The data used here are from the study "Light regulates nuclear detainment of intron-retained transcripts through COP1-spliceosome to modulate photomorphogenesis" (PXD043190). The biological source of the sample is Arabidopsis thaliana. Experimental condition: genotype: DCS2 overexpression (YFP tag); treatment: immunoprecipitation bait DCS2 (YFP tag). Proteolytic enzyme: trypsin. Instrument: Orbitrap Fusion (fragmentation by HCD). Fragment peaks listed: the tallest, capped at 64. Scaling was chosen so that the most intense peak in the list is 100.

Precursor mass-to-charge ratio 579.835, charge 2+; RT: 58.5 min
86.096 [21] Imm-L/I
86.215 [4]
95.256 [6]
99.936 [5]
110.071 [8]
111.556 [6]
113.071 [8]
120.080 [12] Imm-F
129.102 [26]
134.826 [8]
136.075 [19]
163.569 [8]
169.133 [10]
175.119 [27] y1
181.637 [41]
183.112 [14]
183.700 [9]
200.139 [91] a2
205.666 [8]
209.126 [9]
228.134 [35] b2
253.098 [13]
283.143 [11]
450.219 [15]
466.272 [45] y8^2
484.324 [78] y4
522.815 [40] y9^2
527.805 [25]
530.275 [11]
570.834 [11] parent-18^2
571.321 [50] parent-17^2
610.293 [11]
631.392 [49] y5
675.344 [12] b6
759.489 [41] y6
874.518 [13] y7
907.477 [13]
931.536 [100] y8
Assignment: NLGDKFPVIR - 99%
Modified residues: none | Calculated monoisotopic mass: 1157.6557 Da | Residues the ladder does not order: P7-I9